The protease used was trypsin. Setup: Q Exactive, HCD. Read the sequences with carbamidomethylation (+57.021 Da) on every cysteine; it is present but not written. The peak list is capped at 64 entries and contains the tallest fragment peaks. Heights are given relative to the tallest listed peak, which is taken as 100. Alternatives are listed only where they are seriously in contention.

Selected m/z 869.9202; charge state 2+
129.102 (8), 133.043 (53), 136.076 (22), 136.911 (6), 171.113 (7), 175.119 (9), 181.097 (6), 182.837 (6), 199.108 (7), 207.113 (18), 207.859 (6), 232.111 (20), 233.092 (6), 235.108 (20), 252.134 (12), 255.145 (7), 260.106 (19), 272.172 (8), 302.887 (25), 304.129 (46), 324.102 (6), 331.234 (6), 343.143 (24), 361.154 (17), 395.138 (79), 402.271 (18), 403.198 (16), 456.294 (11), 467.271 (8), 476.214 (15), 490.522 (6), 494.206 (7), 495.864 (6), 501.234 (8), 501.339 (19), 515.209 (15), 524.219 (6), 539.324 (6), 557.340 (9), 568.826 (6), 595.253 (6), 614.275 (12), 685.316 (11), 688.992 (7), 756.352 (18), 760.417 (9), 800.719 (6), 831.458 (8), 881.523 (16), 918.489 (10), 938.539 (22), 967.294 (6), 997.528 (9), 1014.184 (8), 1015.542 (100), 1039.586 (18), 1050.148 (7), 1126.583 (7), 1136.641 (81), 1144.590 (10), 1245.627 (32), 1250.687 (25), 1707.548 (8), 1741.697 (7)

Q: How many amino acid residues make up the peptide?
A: The peptide has 17 residues.

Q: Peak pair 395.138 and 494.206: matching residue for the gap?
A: Delta = 99.068; match: valine (V) (residue mass 99.068).

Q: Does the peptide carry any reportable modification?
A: No.

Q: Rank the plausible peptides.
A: AYCVTEPSAGSDVAAIK (confidence 99%)

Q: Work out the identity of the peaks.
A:
y1-H2O: 129.10
imm C(cam): 133.04
imm Y: 136.08
a2: 207.11
b2: 235.11
y3: 331.23
internal CVT-H2O: 343.14
internal CVT: 361.15
b3: 395.14
y4: 402.27
b4: 494.21
y5: 501.34
internal PSAGSD: 515.21
internal YCVT: 524.22
b5: 595.25
y8: 760.42
y9: 831.46
y10: 918.49
y11-H2O: 997.53
y11: 1015.54
y12-H2O: 1126.58
y12: 1144.59
y13: 1245.63

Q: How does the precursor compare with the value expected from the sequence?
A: The theoretical m/z is 869.9195, which gives an error of +0.9 ppm.